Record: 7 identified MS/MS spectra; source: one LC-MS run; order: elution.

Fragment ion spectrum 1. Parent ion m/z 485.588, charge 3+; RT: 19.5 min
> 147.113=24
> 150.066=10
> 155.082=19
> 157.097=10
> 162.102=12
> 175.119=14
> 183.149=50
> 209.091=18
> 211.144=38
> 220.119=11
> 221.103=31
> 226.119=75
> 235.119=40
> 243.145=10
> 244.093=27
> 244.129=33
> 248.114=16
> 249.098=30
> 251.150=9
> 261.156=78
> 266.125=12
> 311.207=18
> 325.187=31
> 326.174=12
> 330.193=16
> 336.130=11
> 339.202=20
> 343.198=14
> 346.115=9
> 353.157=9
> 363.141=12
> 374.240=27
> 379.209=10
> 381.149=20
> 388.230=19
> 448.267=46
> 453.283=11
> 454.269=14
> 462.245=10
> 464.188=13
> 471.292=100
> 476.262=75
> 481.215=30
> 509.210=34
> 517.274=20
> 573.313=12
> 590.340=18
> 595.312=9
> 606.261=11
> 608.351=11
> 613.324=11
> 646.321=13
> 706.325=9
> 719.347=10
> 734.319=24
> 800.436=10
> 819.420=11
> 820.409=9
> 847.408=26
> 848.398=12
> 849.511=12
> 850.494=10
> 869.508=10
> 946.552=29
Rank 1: GADQHPGALHPLNK
Probability correct: 98%
Other candidates: nothing close
Elemental formula: C63H99N21O19; Protein: Phenylalanine--tRNA ligase alpha subunit (MMYC01_207074, A0A175VVS0)
Marked peaks:
> 147.113=24 [y1]
> 150.066=10 [unassigned]
> 155.082=19 [unassigned]
> 157.097=10 [unassigned]
> 162.102=12 [unassigned]
> 175.119=14 [unassigned]
> 183.149=50 [unassigned]
> 209.091=18 [unassigned]
> 211.144=38 [unassigned]
> 220.119=11 [unassigned]
> 221.103=31 [unassigned]
> 226.119=75 [internal PGA]
> 235.119=40 [unassigned]
> 243.145=10 [y2-H2O]
> 244.093=27 [b3]
> 244.129=33 [y2-NH3]
> 248.114=16 [unassigned]
> 249.098=30 [unassigned]
> 251.150=9 [unassigned]
> 261.156=78 [y2]
> 266.125=12 [unassigned]
> 311.207=18 [unassigned]
> 325.187=31 [internal PLN]
> 326.174=12 [unassigned]
> 330.193=16 [unassigned]
> 336.130=11 [unassigned]
> 339.202=20 [internal PGAL]
> 343.198=14 [unassigned]
> 346.115=9 [unassigned]
> 353.157=9 [unassigned]
> 363.141=12 [unassigned]
> 374.240=27 [y3]
> 379.209=10 [internal GALH]
> 381.149=20 [internal DQH]
> 388.230=19 [y7-NH3++]
> 448.267=46 [unassigned]
> 453.283=11 [y4-H2O]
> 454.269=14 [y4-NH3]
> 462.245=10 [internal HPLN]
> 464.188=13 [unassigned]
> 471.292=100 [y4]
> 476.262=75 [internal PGALH]
> 481.215=30 [a5]
> 509.210=34 [b5]
> 517.274=20 [unassigned]
> 573.313=12 [internal PGALHP]
> 590.340=18 [unassigned]
> 595.312=9 [unassigned]
> 606.261=11 [b6]
> 608.351=11 [y5]
> 613.324=11 [unassigned]
> 646.321=13 [unassigned]
> 706.325=9 [a8]
> 719.347=10 [unassigned]
> 734.319=24 [b8]
> 800.436=10 [unassigned]
> 819.420=11 [unassigned]
> 820.409=9 [unassigned]
> 847.408=26 [b9]
> 848.398=12 [unassigned]
> 849.511=12 [unassigned]
> 850.494=10 [unassigned]
> 869.508=10 [unassigned]
> 946.552=29 [y9]

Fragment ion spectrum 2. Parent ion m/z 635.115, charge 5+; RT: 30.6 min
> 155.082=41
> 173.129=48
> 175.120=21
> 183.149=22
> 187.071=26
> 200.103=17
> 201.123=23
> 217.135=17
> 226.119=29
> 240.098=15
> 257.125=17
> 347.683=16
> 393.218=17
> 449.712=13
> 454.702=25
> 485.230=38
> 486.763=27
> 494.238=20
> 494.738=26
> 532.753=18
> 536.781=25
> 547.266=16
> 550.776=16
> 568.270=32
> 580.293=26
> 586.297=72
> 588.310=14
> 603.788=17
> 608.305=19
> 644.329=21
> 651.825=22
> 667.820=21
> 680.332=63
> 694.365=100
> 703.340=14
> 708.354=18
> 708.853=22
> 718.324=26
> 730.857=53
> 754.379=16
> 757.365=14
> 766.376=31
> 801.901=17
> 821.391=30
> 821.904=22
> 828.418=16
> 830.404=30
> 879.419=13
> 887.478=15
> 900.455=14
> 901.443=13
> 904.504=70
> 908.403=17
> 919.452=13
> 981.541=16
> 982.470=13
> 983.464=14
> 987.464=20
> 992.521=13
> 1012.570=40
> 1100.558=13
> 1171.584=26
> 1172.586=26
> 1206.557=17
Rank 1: VETHNHPTAIAPFPGAATGSGGEIRDEGAVGR
Probability correct: 99%
Other candidates: nothing close
Elemental formula: C135H211N43O46; Protein: Phosphoribosylformylglycinamidine synthase (MMYC01_209723, A0A175VPN0)
Marked peaks:
> 155.082=41 [internal PG]
> 173.129=48 [unassigned]
> 175.120=21 [y1]
> 183.149=22 [unassigned]
> 187.071=26 [internal GE]
> 200.103=17 [internal GAA]
> 201.123=23 [a2]
> 217.135=17 [unassigned]
> 226.119=29 [internal PGA]
> 240.098=15 [unassigned]
> 257.125=17 [unassigned]
> 347.683=16 [unassigned]
> 393.218=17 [unassigned]
> 449.712=13 [b8-H2O++]
> 454.702=25 [unassigned]
> 485.230=38 [b9-H2O++]
> 486.763=27 [y9++]
> 494.238=20 [b9++]
> 494.738=26 [unassigned]
> 532.753=18 [unassigned]
> 536.781=25 [unassigned]
> 547.266=16 [unassigned]
> 550.776=16 [b10++]
> 568.270=32 [unassigned]
> 580.293=26 [unassigned]
> 586.297=72 [b11++]
> 588.310=14 [y6]
> 603.788=17 [unassigned]
> 608.305=19 [y12++]
> 644.329=21 [unassigned]
> 651.825=22 [y13++]
> 667.820=21 [unassigned]
> 680.332=63 [y14++]
> 694.365=100 [unassigned]
> 703.340=14 [y7]
> 708.354=18 [b13++]
> 708.853=22 [b13++ iso1]
> 718.324=26 [b6]
> 730.857=53 [y15++]
> 754.379=16 [unassigned]
> 757.365=14 [y16-H2O++]
> 766.376=31 [y16++]
> 801.901=17 [y17++]
> 821.391=30 [y18-H2O++]
> 821.904=22 [y18-NH3++]
> 828.418=16 [unassigned]
> 830.404=30 [y18++]
> 879.419=13 [unassigned]
> 887.478=15 [unassigned]
> 900.455=14 [unassigned]
> 901.443=13 [unassigned]
> 904.504=70 [unassigned]
> 908.403=17 [unassigned]
> 919.452=13 [unassigned]
> 981.541=16 [unassigned]
> 982.470=13 [unassigned]
> 983.464=14 [unassigned]
> 987.464=20 [b9]
> 992.521=13 [unassigned]
> 1012.570=40 [unassigned]
> 1100.558=13 [b10]
> 1171.584=26 [b11]
> 1172.586=26 [b11 iso1]
> 1206.557=17 [unassigned]

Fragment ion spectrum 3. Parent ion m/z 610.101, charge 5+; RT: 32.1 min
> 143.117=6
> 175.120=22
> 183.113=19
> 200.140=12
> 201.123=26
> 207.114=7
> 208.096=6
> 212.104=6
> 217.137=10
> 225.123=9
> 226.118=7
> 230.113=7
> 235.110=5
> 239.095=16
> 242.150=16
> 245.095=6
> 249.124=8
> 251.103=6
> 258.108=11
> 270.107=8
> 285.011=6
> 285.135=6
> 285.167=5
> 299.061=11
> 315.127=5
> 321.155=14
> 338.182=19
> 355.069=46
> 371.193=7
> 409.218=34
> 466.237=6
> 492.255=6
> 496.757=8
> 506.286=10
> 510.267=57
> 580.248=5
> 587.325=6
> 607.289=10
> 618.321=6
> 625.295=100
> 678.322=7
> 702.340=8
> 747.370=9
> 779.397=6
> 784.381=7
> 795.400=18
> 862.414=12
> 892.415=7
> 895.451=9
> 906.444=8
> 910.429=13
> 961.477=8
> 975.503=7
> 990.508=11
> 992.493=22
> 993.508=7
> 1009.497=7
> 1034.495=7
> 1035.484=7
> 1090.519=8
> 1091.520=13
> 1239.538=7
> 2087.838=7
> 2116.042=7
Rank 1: IQEVTGARPYTDKYGKDDVDGIDTAYR
Probability correct: 90%
Other candidates: nothing close
Elemental formula: C132H204N36O47; Protein: Alanine--tRNA ligase (ALA1, A0A175W3M3)
Marked peaks:
> 143.117=6 [unassigned]
> 175.120=22 [y1]
> 183.113=19 [internal VT-H2O]
> 200.140=12 [unassigned]
> 201.123=26 [internal VT]
> 207.114=7 [unassigned]
> 208.096=6 [unassigned]
> 212.104=6 [internal TGA-H2O]
> 217.137=10 [unassigned]
> 225.123=9 [b2-NH3]
> 226.118=7 [unassigned]
> 230.113=7 [internal TGA]
> 235.110=5 [unassigned]
> 239.095=16 [unassigned]
> 242.150=16 [b2]
> 245.095=6 [unassigned]
> 249.124=8 [unassigned]
> 251.103=6 [unassigned]
> 258.108=11 [internal QE]
> 270.107=8 [unassigned]
> 285.011=6 [unassigned]
> 285.135=6 [unassigned]
> 285.167=5 [internal GAR]
> 299.061=11 [unassigned]
> 315.127=5 [unassigned]
> 321.155=14 [y2-NH3]
> 338.182=19 [y2]
> 355.069=46 [unassigned]
> 371.193=7 [b3]
> 409.218=34 [y3]
> 466.237=6 [unassigned]
> 492.255=6 [y4-H2O]
> 496.757=8 [unassigned]
> 506.286=10 [unassigned]
> 510.267=57 [y4]
> 580.248=5 [unassigned]
> 587.325=6 [unassigned]
> 607.289=10 [y5-H2O]
> 618.321=6 [unassigned]
> 625.295=100 [y5]
> 678.322=7 [unassigned]
> 702.340=8 [unassigned]
> 747.370=9 [unassigned]
> 779.397=6 [unassigned]
> 784.381=7 [unassigned]
> 795.400=18 [y7]
> 862.414=12 [unassigned]
> 892.415=7 [y8-H2O]
> 895.451=9 [unassigned]
> 906.444=8 [unassigned]
> 910.429=13 [y8]
> 961.477=8 [unassigned]
> 975.503=7 [unassigned]
> 990.508=11 [unassigned]
> 992.493=22 [unassigned]
> 993.508=7 [unassigned]
> 1009.497=7 [y9]
> 1034.495=7 [unassigned]
> 1035.484=7 [unassigned]
> 1090.519=8 [unassigned]
> 1091.520=13 [unassigned]
> 1239.538=7 [y11]
> 2087.838=7 [unassigned]
> 2116.042=7 [unassigned]

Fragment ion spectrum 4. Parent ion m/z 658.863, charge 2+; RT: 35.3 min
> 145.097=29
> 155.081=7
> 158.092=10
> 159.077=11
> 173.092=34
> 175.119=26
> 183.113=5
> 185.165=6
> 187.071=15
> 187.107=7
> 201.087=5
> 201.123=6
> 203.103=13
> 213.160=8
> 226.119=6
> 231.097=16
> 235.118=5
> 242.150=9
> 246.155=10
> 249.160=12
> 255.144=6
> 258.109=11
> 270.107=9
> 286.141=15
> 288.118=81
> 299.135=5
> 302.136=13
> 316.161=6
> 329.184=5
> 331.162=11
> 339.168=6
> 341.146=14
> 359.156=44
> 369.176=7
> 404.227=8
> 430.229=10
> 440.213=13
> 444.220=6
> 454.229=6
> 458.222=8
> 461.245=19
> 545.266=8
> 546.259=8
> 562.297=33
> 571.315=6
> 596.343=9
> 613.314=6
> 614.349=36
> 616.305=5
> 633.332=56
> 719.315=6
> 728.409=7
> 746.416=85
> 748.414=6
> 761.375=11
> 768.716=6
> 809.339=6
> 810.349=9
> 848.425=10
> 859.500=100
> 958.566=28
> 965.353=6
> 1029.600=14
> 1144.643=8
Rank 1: TADAVILATGASAR
Probability correct: 99%
Other candidates: nothing close
Elemental formula: C55H97N17O20; Protein: thioredoxin-disulfide reductase (NADPH) (MMYC01_205012, A0A175W129)
Marked peaks:
> 145.097=29 [a2]
> 155.081=7 [b2-H2O]
> 158.092=10 [y1-NH3]
> 159.077=11 [internal TG]
> 173.092=34 [b2]
> 175.119=26 [y1]
> 183.113=5 [unassigned]
> 185.165=6 [internal VI-CO]
> 187.071=15 [internal AD]
> 187.107=7 [unassigned]
> 201.087=5 [unassigned]
> 201.123=6 [unassigned]
> 203.103=13 [unassigned]
> 213.160=8 [internal VI]
> 226.119=6 [unassigned]
> 231.097=16 [unassigned]
> 235.118=5 [unassigned]
> 242.150=9 [unassigned]
> 246.155=10 [y2]
> 249.160=12 [unassigned]
> 255.144=6 [unassigned]
> 258.109=11 [internal ADA]
> 270.107=9 [b3-H2O]
> 286.141=15 [internal DAV]
> 288.118=81 [b3]
> 299.135=5 [unassigned]
> 302.136=13 [unassigned]
> 316.161=6 [y3-NH3]
> 329.184=5 [unassigned]
> 331.162=11 [a4]
> 339.168=6 [unassigned]
> 341.146=14 [b4-H2O]
> 359.156=44 [b4]
> 369.176=7 [unassigned]
> 404.227=8 [y4]
> 430.229=10 [a5]
> 440.213=13 [b5-H2O]
> 444.220=6 [y5-NH3]
> 454.229=6 [unassigned]
> 458.222=8 [b5]
> 461.245=19 [y5]
> 545.266=8 [y6-NH3]
> 546.259=8 [unassigned]
> 562.297=33 [y6]
> 571.315=6 [b6]
> 596.343=9 [unassigned]
> 613.314=6 [unassigned]
> 614.349=36 [unassigned]
> 616.305=5 [y7-NH3]
> 633.332=56 [y7]
> 719.315=6 [unassigned]
> 728.409=7 [y8-H2O]
> 746.416=85 [y8]
> 748.414=6 [unassigned]
> 761.375=11 [unassigned]
> 768.716=6 [unassigned]
> 809.339=6 [unassigned]
> 810.349=9 [unassigned]
> 848.425=10 [unassigned]
> 859.500=100 [y9]
> 958.566=28 [y10]
> 965.353=6 [unassigned]
> 1029.600=14 [y11]
> 1144.643=8 [y12]

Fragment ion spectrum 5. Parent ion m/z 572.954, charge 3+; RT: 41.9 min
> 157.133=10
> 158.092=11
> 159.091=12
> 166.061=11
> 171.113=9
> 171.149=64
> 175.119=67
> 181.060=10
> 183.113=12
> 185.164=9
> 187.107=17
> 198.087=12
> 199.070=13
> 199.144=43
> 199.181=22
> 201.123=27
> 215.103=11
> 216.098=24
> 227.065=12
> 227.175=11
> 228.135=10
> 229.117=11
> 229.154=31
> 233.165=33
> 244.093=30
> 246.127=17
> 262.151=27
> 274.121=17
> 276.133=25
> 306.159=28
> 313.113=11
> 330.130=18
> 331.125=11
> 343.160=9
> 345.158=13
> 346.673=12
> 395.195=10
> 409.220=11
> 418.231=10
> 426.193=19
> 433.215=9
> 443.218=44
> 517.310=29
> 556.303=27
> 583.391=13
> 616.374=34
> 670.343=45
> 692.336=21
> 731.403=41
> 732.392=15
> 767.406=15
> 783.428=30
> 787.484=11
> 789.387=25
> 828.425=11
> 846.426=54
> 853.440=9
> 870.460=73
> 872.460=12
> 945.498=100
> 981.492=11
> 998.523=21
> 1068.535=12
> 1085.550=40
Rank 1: GAFIDQSQSLNIHMR
Probability correct: 99%
Other candidates: nothing close
Elemental formula: C73H117N23O23S; Protein: Ribonucleoside-diphosphate reductase (MMYC01_201209, A0A175WI11)
Marked peaks:
> 157.133=10 [unassigned]
> 158.092=11 [y1-NH3]
> 159.091=12 [unassigned]
> 166.061=11 [unassigned]
> 171.113=9 [unassigned]
> 171.149=64 [unassigned]
> 175.119=67 [y1]
> 181.060=10 [unassigned]
> 183.113=12 [unassigned]
> 185.164=9 [unassigned]
> 187.107=17 [unassigned]
> 198.087=12 [unassigned]
> 199.070=13 [unassigned]
> 199.144=43 [unassigned]
> 199.181=22 [unassigned]
> 201.123=27 [unassigned]
> 215.103=11 [unassigned]
> 216.098=24 [unassigned]
> 227.065=12 [unassigned]
> 227.175=11 [unassigned]
> 228.135=10 [unassigned]
> 229.117=11 [unassigned]
> 229.154=31 [unassigned]
> 233.165=33 [unassigned]
> 244.093=30 [unassigned]
> 246.127=17 [unassigned]
> 262.151=27 [unassigned]
> 274.121=17 [unassigned]
> 276.133=25 [b3]
> 306.159=28 [y2]
> 313.113=11 [internal DQS-H2O]
> 330.130=18 [unassigned]
> 331.125=11 [internal DQS]
> 343.160=9 [unassigned]
> 345.158=13 [unassigned]
> 346.673=12 [unassigned]
> 395.195=10 [unassigned]
> 409.220=11 [unassigned]
> 418.231=10 [unassigned]
> 426.193=19 [y3-NH3]
> 433.215=9 [unassigned]
> 443.218=44 [y3]
> 517.310=29 [unassigned]
> 556.303=27 [y4]
> 583.391=13 [unassigned]
> 616.374=34 [unassigned]
> 670.343=45 [y5]
> 692.336=21 [unassigned]
> 731.403=41 [unassigned]
> 732.392=15 [unassigned]
> 767.406=15 [unassigned]
> 783.428=30 [y6]
> 787.484=11 [unassigned]
> 789.387=25 [unassigned]
> 828.425=11 [unassigned]
> 846.426=54 [unassigned]
> 853.440=9 [y7-NH3]
> 870.460=73 [y7]
> 872.460=12 [unassigned]
> 945.498=100 [unassigned]
> 981.492=11 [y8-NH3]
> 998.523=21 [y8]
> 1068.535=12 [unassigned]
> 1085.550=40 [y9]

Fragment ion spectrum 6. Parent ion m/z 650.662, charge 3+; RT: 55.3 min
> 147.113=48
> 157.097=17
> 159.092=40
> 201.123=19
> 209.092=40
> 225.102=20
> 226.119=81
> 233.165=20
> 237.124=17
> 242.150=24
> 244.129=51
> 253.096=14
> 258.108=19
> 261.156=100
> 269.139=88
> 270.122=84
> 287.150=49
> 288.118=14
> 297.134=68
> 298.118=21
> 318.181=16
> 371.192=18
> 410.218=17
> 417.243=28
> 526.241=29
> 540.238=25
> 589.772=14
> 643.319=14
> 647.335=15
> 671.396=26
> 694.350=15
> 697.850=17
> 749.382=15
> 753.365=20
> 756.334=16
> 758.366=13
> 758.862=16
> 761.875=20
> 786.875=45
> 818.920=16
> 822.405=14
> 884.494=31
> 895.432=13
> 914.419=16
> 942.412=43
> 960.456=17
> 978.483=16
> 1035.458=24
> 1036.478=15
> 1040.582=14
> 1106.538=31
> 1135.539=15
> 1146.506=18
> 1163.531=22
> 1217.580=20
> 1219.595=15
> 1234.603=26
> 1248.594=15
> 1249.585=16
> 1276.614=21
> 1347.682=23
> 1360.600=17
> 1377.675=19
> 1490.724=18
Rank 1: QWLQEIDRYATEGVNK
Probability correct: 90%
Other candidates: nothing close
Elemental formula: C86H132N24O28; Protein: GTP-binding protein ypt1 (MMYC01_200780, A0A175WGS8)
Marked peaks:
> 147.113=48 [y1]
> 157.097=17 [unassigned]
> 159.092=40 [immonium W]
> 201.123=19 [unassigned]
> 209.092=40 [unassigned]
> 225.102=20 [unassigned]
> 226.119=81 [unassigned]
> 233.165=20 [unassigned]
> 237.124=17 [unassigned]
> 242.150=24 [unassigned]
> 244.129=51 [y2-NH3]
> 253.096=14 [unassigned]
> 258.108=19 [unassigned]
> 261.156=100 [y2]
> 269.139=88 [unassigned]
> 270.122=84 [unassigned]
> 287.150=49 [a2]
> 288.118=14 [internal TEG]
> 297.134=68 [b2-H2O]
> 298.118=21 [b2-NH3]
> 318.181=16 [unassigned]
> 371.192=18 [internal LQE]
> 410.218=17 [b3-H2O]
> 417.243=28 [y4]
> 526.241=29 [unassigned]
> 540.238=25 [unassigned]
> 589.772=14 [unassigned]
> 643.319=14 [b10-H2O++]
> 647.335=15 [y6]
> 671.396=26 [unassigned]
> 694.350=15 [unassigned]
> 697.850=17 [y12++]
> 749.382=15 [unassigned]
> 753.365=20 [y13-NH3++]
> 756.334=16 [unassigned]
> 758.366=13 [b12-H2O++]
> 758.862=16 [b12-NH3++]
> 761.875=20 [y13++]
> 786.875=45 [b13-H2O++]
> 818.920=16 [unassigned]
> 822.405=14 [unassigned]
> 884.494=31 [unassigned]
> 895.432=13 [b7-H2O]
> 914.419=16 [unassigned]
> 942.412=43 [unassigned]
> 960.456=17 [unassigned]
> 978.483=16 [unassigned]
> 1035.458=24 [unassigned]
> 1036.478=15 [unassigned]
> 1040.582=14 [unassigned]
> 1106.538=31 [unassigned]
> 1135.539=15 [y10-NH3]
> 1146.506=18 [unassigned]
> 1163.531=22 [unassigned]
> 1217.580=20 [unassigned]
> 1219.595=15 [unassigned]
> 1234.603=26 [unassigned]
> 1248.594=15 [unassigned]
> 1249.585=16 [unassigned]
> 1276.614=21 [unassigned]
> 1347.682=23 [unassigned]
> 1360.600=17 [unassigned]
> 1377.675=19 [y12-NH3]
> 1490.724=18 [unassigned]

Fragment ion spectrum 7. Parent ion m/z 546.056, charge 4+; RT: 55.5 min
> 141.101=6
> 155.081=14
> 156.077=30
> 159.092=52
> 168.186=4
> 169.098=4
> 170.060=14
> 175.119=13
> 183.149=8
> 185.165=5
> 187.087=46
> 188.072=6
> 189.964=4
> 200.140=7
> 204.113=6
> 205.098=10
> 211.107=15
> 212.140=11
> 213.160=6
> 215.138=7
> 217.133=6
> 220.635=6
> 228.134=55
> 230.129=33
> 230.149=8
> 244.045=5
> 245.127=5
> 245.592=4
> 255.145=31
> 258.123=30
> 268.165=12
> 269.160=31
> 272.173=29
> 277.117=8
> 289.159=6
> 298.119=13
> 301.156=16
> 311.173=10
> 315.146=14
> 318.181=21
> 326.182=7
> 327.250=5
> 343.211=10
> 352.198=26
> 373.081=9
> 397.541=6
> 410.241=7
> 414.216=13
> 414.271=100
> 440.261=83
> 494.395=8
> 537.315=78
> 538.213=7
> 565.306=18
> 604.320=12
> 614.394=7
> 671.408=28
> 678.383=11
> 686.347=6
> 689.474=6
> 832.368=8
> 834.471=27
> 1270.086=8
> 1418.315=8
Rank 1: TKDNNLLGKFELTGIPPAPR
Probability correct: 90%
Other candidates: nothing close
Elemental formula: C98H161N27O29
Marked peaks:
> 141.101=6 [unassigned]
> 155.081=14 [unassigned]
> 156.077=30 [unassigned]
> 159.092=52 [unassigned]
> 168.186=4 [unassigned]
> 169.098=4 [unassigned]
> 170.060=14 [unassigned]
> 175.119=13 [y1]
> 183.149=8 [unassigned]
> 185.165=5 [unassigned]
> 187.087=46 [unassigned]
> 188.072=6 [unassigned]
> 189.964=4 [unassigned]
> 200.140=7 [unassigned]
> 204.113=6 [unassigned]
> 205.098=10 [unassigned]
> 211.107=15 [unassigned]
> 212.140=11 [b2-H2O]
> 213.160=6 [unassigned]
> 215.138=7 [unassigned]
> 217.133=6 [unassigned]
> 220.635=6 [y4++]
> 228.134=55 [unassigned]
> 230.129=33 [unassigned]
> 230.149=8 [b2]
> 244.045=5 [unassigned]
> 245.127=5 [unassigned]
> 245.592=4 [unassigned]
> 255.145=31 [y2-NH3]
> 258.123=30 [unassigned]
> 268.165=12 [internal GIP]
> 269.160=31 [y5++]
> 272.173=29 [y2]
> 277.117=8 [unassigned]
> 289.159=6 [unassigned]
> 298.119=13 [unassigned]
> 301.156=16 [unassigned]
> 311.173=10 [unassigned]
> 315.146=14 [unassigned]
> 318.181=21 [unassigned]
> 326.182=7 [y3-NH3]
> 327.250=5 [unassigned]
> 343.211=10 [y3]
> 352.198=26 [unassigned]
> 373.081=9 [unassigned]
> 397.541=6 [unassigned]
> 410.241=7 [unassigned]
> 414.216=13 [unassigned]
> 414.271=100 [unassigned]
> 440.261=83 [y4]
> 494.395=8 [unassigned]
> 537.315=78 [y5]
> 538.213=7 [unassigned]
> 565.306=18 [unassigned]
> 604.320=12 [unassigned]
> 614.394=7 [unassigned]
> 671.408=28 [unassigned]
> 678.383=11 [unassigned]
> 686.347=6 [b6]
> 689.474=6 [unassigned]
> 832.368=8 [unassigned]
> 834.471=27 [unassigned]
> 1270.086=8 [unassigned]
> 1418.315=8 [unassigned]

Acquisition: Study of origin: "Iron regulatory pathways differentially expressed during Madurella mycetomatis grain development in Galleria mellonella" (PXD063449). Sample from Madurella mycetomatis. Sample conditions: strain: MM55; material: mycelia; treatment: iron limitation; time: 7 days; medium: iron-deplete yeast nitrogen base with glucose and glutamine, pH 6.5; extract: SDS lysate, FASP tryptic digest. Digestion enzyme: trypsin. Spectra were acquired by HCD fragmentation; the instrument was Q Exactive.